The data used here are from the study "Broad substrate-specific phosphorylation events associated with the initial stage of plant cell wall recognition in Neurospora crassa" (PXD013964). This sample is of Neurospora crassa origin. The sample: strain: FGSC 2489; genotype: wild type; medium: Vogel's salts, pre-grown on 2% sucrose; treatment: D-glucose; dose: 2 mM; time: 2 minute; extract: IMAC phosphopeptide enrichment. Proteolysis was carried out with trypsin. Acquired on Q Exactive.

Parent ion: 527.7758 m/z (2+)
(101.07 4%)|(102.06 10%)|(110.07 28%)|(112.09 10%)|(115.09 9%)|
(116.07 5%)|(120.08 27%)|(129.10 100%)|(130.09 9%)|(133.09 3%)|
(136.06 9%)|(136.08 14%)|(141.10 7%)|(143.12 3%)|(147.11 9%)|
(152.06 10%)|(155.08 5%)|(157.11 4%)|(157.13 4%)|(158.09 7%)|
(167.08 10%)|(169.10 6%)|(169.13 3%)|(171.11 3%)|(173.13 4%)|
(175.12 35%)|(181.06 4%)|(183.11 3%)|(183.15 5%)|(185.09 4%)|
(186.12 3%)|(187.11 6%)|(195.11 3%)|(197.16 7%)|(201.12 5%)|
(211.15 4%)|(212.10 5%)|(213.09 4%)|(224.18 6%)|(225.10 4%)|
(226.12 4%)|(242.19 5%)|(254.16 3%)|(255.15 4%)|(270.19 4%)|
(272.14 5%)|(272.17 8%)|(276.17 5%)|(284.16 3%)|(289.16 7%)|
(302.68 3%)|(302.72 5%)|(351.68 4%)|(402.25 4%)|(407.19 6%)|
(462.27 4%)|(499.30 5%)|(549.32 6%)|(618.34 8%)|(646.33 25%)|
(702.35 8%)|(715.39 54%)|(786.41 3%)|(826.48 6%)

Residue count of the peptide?
The peptide is 9 residues long.

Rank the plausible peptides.
KLPS(+79.97)FLGGR
Confidence: confident

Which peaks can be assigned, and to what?
| m/z | ion |
|---|---|
| 112.09 | R-NH3 immonium |
| 120.08 | F immonium |
| 157.11 | y1-H2O |
| 158.09 | y1-NH3 |
| 175.12 | y1 |
| 224.18 | b2-H2O |
| 242.19 | b2 |
| 272.14 | y3-NH3 |
| 289.16 | y3 |
| 402.25 | y4 |
| 407.19 | y7^2 |
| 549.32 | y5 |
| 618.34 | y6-H3PO4 |
| 715.39 | y7-H3PO4 |

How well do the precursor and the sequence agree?
Calc. m/z 527.7759, error -0.2 ppm.

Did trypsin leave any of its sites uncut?
1 missed, following K1.

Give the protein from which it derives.
Phosphoinositide phospholipase C (plc-1, Q7SBR2), residues 204 to 212.